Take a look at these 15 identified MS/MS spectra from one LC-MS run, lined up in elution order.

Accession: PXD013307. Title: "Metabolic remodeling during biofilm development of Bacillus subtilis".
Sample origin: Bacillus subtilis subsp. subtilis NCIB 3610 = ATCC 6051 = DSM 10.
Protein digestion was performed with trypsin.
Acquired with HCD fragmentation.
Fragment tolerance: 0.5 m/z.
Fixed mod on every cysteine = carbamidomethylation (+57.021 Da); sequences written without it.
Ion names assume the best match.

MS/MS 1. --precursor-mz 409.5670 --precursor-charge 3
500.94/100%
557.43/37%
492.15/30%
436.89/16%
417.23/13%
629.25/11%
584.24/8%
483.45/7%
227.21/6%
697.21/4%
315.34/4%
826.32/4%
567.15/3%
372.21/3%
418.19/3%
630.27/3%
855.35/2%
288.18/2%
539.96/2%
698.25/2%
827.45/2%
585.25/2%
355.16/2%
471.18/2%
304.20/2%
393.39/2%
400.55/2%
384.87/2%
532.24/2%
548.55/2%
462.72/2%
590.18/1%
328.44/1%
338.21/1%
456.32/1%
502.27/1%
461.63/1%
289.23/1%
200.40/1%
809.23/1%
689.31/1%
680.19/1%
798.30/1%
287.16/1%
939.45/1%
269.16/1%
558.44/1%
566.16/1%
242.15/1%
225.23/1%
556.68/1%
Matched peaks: 417.23 y3 +IER, 629.25 y5 +PD, 315.34 y5²⁺, 436.89 y7²⁺ +SR, 500.94 y8²⁺ +Q, 557.43 y9²⁺ +I, 372.21 y9³⁺, 227.21 b2 +LI, 855.35 y7-NH3, 492.15 y8-H2O²⁺ or y8-NH3²⁺, 418.19 y3 M+1, 630.27 y5 M+1
Rank 1: LIQSRPDIER
Confidence in the match: 99%
Precursor error: +1.0 ppm

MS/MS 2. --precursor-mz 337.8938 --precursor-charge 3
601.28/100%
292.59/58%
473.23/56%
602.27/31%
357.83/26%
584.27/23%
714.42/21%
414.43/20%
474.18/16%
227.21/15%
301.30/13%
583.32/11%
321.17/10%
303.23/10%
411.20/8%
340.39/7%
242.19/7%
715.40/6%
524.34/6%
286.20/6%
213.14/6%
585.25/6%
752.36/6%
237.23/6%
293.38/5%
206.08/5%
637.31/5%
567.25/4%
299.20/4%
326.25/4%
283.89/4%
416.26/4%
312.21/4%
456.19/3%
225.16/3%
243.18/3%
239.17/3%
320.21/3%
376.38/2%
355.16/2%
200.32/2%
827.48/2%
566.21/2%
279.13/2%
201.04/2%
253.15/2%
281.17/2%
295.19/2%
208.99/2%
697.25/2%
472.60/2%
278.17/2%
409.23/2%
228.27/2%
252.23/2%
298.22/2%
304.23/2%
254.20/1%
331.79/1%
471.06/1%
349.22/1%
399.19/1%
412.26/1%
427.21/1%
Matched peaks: 303.23 y2 +KR, 416.26 y3 +I, 473.23 y4 +G, 237.23 y4²⁺, 601.28 y5 +Q, 301.30 y5²⁺, 714.42 y6 +I, 357.83 y6²⁺, 827.48 y7 +L, 414.43 y7²⁺, 411.20 b4, 206.08 b4²⁺, 355.16 b7²⁺ +QGI, 456.19 y4-NH3, 584.27 y5-NH3, 412.26 b4 M+1, 474.18 y4 M+1, 585.25 y5-NH3 M+1, 602.27 y5 M+1, 715.40 y6 M+1
Rank 1: AILIQGIKR
Confidence in the match: 99%
Precursor error: -0.5 ppm

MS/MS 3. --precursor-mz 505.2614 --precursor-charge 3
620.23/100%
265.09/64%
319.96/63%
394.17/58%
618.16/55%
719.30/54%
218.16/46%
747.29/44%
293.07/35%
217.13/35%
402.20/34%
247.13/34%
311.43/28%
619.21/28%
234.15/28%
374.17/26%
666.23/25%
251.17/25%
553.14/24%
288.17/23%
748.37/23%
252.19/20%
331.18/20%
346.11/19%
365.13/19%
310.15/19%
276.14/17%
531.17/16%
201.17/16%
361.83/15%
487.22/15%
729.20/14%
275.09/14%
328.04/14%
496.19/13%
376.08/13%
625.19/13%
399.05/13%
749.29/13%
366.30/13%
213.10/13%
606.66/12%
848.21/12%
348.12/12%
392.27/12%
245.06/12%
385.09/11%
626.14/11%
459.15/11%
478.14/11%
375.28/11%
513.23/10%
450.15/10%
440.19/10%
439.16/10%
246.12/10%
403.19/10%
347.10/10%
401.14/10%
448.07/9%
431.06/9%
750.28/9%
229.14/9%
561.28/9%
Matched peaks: 218.16 y2 +AK, 331.18 y3 +L, 402.20 y4 +A, 531.17 y5 +E, 618.16 y6 +S, 747.29 y7 +E, 374.17 y7²⁺, 606.66 y11²⁺, 439.16 b4, 553.14 b5 +N, 666.23 b6 +L, 513.23 y5-H2O, 403.19 y4 M+1, 619.21 y6 M+1, 748.37 y7 M+1
Rank 1: GMIHNLTESEALAK
Confidence in the match: 99%
Precursor error: +1.1 ppm

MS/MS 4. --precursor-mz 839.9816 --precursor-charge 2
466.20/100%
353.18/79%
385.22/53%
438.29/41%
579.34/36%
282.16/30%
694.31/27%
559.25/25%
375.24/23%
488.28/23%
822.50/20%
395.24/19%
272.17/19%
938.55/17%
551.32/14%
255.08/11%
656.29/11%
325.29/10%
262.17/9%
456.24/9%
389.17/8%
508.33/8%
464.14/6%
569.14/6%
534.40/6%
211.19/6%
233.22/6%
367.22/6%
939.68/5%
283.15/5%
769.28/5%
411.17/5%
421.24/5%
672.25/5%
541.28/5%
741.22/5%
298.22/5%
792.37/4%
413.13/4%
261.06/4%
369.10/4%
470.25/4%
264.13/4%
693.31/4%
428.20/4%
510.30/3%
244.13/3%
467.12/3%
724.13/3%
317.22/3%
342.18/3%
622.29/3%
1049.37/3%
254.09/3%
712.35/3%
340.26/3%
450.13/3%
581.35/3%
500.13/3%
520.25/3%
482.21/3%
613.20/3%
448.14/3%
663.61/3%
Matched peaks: 317.22 y3 +AVK, 559.25 y5 +IE, 656.29 y6 +P, 938.55 y9 +PGK, 353.18 b3 +[-17.0265]-QLK, 450.13 b4 +P, 613.20 b5 +Y, 741.22 b6 +Q, 428.20 y4-H2O, 541.28 y5-H2O, 325.29 a3, 939.68 y9 M+1
Rank 1: [-17.0265]-QLKPYQPGKPIEAVK
Confidence in the match: 98%
Precursor error: +1.9 ppm

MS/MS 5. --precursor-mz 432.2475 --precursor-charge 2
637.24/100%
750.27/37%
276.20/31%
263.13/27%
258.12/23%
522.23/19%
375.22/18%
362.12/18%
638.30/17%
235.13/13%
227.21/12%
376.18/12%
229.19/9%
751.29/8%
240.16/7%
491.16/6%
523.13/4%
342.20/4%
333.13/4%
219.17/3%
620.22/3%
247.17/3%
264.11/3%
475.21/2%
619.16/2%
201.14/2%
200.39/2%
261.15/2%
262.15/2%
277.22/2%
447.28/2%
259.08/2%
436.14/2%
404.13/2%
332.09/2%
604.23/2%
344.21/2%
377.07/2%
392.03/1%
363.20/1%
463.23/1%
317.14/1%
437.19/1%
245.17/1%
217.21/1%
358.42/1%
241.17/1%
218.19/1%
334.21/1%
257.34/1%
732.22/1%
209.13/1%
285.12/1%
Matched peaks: 276.20 y2 +EK, 375.22 y3 +V, 522.23 y4 +F, 637.24 y5 +D, 750.27 y6 +I, 227.21 b2 +LI, 342.20 b3 +D, 258.12 y2-H2O, 619.16 y5-H2O, 620.22 y5-NH3, 523.13 y4 M+1, 638.30 y5 M+1, 751.29 y6 M+1
Rank 1: LIDFVEK
Confidence in the match: 99%
Precursor error: +0.5 ppm

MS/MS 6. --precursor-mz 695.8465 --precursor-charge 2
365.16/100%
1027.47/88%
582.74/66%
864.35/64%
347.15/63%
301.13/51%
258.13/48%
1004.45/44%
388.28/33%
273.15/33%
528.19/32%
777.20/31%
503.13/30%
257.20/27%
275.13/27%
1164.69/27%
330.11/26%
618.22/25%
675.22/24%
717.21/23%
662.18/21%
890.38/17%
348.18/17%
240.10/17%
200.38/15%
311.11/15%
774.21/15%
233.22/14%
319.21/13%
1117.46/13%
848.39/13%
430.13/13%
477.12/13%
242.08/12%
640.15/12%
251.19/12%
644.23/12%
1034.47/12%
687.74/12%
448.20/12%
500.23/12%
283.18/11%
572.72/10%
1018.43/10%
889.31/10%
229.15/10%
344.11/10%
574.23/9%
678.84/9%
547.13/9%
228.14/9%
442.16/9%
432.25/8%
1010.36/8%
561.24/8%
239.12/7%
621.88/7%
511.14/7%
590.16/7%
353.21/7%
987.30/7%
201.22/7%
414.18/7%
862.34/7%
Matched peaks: 319.21 y3 +TAK, 432.25 y4 +I, 561.24 y5 +E, 662.18 y6 +T, 848.39 y7 +W, 1034.47 y9 +GE, 229.15 b2 +LD
Rank 1: LDQGEWTEITAK
Confidence in the match: 90%
Precursor error: +0.6 ppm

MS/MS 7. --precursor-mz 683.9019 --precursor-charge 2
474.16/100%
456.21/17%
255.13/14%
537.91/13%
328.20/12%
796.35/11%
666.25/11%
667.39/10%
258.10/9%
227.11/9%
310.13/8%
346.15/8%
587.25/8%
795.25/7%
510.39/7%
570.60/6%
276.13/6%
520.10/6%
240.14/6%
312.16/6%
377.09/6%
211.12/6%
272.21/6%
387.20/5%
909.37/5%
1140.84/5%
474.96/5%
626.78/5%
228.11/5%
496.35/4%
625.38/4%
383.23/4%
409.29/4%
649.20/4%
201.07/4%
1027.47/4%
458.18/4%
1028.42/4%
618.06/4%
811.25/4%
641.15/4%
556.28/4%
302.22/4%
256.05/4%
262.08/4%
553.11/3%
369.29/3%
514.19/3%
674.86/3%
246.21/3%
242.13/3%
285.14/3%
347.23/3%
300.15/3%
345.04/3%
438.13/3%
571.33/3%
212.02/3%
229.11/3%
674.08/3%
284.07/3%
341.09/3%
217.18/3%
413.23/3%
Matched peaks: 1027.47 y9, 227.11 b2 +LI, 556.28 b5 +ISE, 242.13 y2-H2O, 409.29 b4-H2O, 312.16 a3
Rank 1: LIISEHALETIK
Confidence in the match: 90%
Precursor error: +1.8 ppm

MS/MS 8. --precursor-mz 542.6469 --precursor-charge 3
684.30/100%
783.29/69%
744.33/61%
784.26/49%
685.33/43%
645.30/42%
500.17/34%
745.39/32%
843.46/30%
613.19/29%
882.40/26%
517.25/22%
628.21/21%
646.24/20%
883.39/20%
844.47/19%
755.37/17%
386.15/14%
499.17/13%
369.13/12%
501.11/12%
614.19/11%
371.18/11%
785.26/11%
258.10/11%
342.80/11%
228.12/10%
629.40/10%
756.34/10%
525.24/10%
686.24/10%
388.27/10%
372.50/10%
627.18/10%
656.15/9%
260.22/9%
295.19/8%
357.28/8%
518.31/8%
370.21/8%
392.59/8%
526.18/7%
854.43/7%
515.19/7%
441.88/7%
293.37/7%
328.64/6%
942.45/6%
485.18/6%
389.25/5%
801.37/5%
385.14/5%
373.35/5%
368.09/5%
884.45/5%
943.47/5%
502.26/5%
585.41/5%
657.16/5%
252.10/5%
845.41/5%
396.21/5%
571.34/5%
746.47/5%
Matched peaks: 260.22 y2 +LK, 388.27 y3 +Q, 517.25 y4 +E, 645.30 y5 +Q, 744.33 y6 +V, 843.46 y7 +V, 942.45 y8 +V, 385.14 b3 +VRE, 500.17 b4 +D, 613.19 b5 +I, 684.30 b6 +A, 342.80 b6²⁺, 783.29 b7 +V, 882.40 b8 +V, 441.88 b8²⁺, 371.18 y3-NH3, 499.17 y4-H2O, 628.21 y5-NH3, 368.09 b3-NH3, 228.12 a2, 501.11 b4 M+1, 518.31 y4 M+1, 614.19 b5 M+1, 629.40 y5-NH3 M+1, 646.24 y5 M+1, 685.33 b6 M+1, 745.39 y6 M+1, 844.47 y7 M+1
Rank 1: VREDIAVVVQEQLK
Confidence in the match: 99%
Precursor error: +2.5 ppm

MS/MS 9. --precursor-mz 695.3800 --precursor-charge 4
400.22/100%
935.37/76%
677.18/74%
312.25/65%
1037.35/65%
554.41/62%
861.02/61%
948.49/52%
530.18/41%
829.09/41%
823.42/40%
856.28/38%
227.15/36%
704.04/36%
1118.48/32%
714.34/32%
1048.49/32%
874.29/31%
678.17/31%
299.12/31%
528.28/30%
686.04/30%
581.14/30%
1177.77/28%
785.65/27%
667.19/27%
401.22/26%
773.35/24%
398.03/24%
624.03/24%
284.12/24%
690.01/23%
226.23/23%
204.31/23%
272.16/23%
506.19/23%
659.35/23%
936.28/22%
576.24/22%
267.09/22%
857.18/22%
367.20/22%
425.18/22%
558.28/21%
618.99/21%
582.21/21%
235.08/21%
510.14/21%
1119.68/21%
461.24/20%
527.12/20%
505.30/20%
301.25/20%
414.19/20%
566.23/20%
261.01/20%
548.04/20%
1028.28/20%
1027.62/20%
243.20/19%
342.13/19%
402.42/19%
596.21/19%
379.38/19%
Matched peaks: 400.22 y4, 528.28 y5 +K, 714.34 y7 +SV, 948.49 y9 +SF, 1118.48 y11 +GL, 624.03 y12²⁺ +Q, 659.35 y13²⁺ +A, 829.09 y17²⁺, 1027.62 y20²⁺ +PYH, 1177.77 y23²⁺ +GQD, 785.65 y23³⁺, 823.42 y24³⁺ +L, 861.02 y25³⁺ +I, 312.25 b3 +VVI, 425.18 b4 +L, 667.19 b13²⁺, 284.12 a3, 401.22 y4 M+1, 1119.68 y11 M+1
Rank 1: VVILGQDPYHGPGQAQGLSFSVKPGVK
Confidence in the match: 99%
Precursor error: +1.6 ppm

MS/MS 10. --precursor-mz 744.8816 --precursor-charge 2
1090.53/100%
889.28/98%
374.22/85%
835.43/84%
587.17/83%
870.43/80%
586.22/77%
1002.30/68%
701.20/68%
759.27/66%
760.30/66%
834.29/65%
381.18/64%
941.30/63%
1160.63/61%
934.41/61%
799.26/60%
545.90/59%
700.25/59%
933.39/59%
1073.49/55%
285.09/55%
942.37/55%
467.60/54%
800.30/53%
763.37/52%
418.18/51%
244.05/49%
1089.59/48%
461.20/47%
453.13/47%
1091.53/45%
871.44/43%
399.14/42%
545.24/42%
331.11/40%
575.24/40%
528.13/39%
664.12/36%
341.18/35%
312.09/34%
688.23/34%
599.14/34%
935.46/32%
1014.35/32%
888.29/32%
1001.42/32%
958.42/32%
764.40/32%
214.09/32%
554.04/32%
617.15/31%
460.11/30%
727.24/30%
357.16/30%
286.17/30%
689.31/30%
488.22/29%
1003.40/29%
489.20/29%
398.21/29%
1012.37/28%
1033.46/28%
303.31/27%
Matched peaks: 617.15 y5, 688.23 y6 +A, 759.27 y7 +A, 888.29 y8 +E, 488.22 b5 or y4, 1001.42 y9 or b10
Rank 1: ESLSALEAAEAIER
Confidence in the match: 90%
Precursor error: +1.3 ppm

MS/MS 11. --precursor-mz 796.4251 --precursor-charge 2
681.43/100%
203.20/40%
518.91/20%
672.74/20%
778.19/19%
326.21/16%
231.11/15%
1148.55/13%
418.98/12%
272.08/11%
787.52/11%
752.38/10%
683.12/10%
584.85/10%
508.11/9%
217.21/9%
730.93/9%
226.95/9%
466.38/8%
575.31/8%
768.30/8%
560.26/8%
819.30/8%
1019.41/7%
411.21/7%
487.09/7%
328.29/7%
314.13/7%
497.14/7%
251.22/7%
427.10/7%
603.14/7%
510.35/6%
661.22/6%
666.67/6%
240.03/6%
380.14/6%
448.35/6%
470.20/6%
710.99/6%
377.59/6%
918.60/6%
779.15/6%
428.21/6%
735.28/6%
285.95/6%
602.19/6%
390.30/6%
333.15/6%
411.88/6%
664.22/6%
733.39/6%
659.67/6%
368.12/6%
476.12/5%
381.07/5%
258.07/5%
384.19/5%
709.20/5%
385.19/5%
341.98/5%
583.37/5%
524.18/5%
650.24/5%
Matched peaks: 272.08 y2 +PR, 575.31 y4 +RF, 518.91 y8²⁺, 583.37 y9²⁺ +E, 681.43 y11²⁺ +PV, 730.93 y12²⁺ +V, 231.11 b2 +MV, 328.29 b3 +P, 427.10 b4 +V, 819.30 y6-NH3, 1019.41 y8-NH3, 1148.55 y9-NH3, 203.20 a2, 418.98 y6²⁺ or y3, 787.52 prec-H2O²⁺
Rank 1: MVPVETVFNRFPR
Confidence in the match: 99%
Precursor error: +1.0 ppm

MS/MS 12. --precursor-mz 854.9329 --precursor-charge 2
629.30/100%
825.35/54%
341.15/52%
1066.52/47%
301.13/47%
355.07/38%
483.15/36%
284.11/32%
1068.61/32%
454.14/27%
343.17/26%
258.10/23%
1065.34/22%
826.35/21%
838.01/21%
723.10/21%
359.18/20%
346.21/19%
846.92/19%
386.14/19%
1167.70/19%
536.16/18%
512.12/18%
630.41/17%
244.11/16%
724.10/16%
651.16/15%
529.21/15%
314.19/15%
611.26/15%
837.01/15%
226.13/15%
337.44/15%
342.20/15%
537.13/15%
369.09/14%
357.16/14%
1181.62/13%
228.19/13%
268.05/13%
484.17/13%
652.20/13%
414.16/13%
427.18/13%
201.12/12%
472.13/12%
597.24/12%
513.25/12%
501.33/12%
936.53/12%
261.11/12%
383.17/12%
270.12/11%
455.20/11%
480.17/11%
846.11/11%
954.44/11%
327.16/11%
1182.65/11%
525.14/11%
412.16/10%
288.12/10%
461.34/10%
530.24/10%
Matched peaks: 261.11 y2 +NK, 536.16 y4 +FQ, 651.16 y5 +D, 1065.34 y9, 258.10 b3 +ADA, 359.18 b4 +T, 472.13 b5 +I, 244.11 y2-NH3, 341.15 b4-H2O, 454.14 b5-H2O, 525.14 b6-H2O, 846.11 prec-H2O²⁺, 455.20 b5-H2O M+1
Rank 1: ADATIATPFAVDFQNK
Confidence in the match: 90%
Precursor error: +2.6 ppm

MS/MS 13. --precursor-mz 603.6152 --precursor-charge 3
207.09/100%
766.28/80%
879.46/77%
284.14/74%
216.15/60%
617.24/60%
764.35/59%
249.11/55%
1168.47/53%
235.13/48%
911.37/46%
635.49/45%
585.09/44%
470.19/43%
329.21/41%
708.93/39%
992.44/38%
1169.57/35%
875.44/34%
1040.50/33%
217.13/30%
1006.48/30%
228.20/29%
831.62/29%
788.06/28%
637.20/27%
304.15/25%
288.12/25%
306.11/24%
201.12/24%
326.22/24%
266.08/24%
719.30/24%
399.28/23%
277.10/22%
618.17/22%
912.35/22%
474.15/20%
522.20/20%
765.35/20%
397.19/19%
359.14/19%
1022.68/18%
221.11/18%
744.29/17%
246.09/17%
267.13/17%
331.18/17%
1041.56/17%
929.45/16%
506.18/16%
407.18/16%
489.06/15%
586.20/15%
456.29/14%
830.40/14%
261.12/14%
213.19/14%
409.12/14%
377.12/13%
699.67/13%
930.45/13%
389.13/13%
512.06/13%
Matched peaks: 284.14 y2 +HK, 399.28 y3 +D, 470.19 y4 +A, 617.24 y5 +F, 764.35 y6 +F, 911.37 y7 +F, 456.29 y7²⁺, 1040.50 y8 +E, 1168.47 y10 +GA, 585.09 y10²⁺, 635.49 y11²⁺ +T, 708.93 y12²⁺ +F, 744.29 y13²⁺ +A, 788.06 y14²⁺ +S, 235.13 b2 +FS, 266.08 y2-H2O, 304.15 b3-H2O, 522.20 b5-H2O, 207.09 a2, 831.62 y15²⁺ or b15²⁺, 618.17 y5 M+1, 765.35 y6 M+1, 912.35 y7 M+1, 1041.56 y8 M+1, 1169.57 y10 M+1
Rank 1: FSSAFTGAEFFFADHK
Confidence in the match: 99%
Precursor error: +1.8 ppm

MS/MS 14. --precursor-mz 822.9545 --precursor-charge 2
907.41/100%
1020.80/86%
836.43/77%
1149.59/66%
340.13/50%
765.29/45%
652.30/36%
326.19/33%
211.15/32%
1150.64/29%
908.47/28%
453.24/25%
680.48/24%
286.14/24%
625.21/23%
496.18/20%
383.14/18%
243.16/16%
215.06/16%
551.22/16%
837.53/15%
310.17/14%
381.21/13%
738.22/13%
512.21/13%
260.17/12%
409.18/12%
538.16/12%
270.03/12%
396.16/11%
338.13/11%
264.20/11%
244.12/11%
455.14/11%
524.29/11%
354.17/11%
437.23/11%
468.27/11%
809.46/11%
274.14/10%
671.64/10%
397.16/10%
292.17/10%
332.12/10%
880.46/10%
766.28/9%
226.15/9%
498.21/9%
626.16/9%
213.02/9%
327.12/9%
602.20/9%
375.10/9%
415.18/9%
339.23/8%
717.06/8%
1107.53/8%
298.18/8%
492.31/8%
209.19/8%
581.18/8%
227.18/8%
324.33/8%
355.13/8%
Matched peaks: 338.13 y2 +YR, 437.23 y3 +V, 551.22 y4 +N, 652.30 y5 +T, 765.29 y6 +L, 836.43 y7 +A, 907.41 y8 +A, 1149.59 y10 +EL, 680.48 y12²⁺ +PI, 286.14 b3 +LGD, 383.14 b4 +P, 496.18 b5 +I, 625.21 b6 +E, 809.46 b8 +LA, 880.46 b9 +A, 468.27 a5, 738.22 b7 or y13²⁺, 626.16 b6 M+1, 766.28 y6 M+1, 837.53 y7 M+1, 908.47 y8 M+1, 1150.64 y10 M+1
Rank 1: LGDPIELAALTNVYR
Confidence in the match: 99%
Precursor error: +3.8 ppm

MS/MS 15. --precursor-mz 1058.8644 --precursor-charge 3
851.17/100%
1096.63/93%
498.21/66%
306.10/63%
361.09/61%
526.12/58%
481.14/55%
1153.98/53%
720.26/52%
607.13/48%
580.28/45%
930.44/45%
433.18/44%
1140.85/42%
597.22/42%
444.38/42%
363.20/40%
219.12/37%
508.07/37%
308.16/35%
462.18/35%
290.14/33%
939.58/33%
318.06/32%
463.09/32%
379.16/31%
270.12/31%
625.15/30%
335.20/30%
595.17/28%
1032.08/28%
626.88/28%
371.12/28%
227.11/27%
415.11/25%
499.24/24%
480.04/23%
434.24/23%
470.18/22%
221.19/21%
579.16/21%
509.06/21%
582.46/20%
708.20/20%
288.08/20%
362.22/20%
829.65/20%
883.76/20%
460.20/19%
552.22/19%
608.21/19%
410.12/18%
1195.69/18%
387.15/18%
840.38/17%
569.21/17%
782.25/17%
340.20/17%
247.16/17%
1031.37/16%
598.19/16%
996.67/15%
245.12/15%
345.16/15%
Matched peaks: 306.10 y2 +MR, 782.25 y6, 840.38 y14²⁺, 939.58 y16²⁺ +AQ, 1031.37 y18²⁺ +AL, 1153.98 y20²⁺ +DE, 221.19 b2 +YG, 308.16 b3 +S, 379.16 b4 +A, 526.12 b5 +F, 625.15 b6 +V, 288.08 y2-H2O, 361.09 b4-H2O, 626.88 y16³⁺ or y10²⁺, 362.22 b4-H2O M+1
Rank 1: YGSAFVPM[+15.9949]DEALAQVVIDLSNRPHLEMR
Confidence in the match: 90%
Precursor error: +2.4 ppm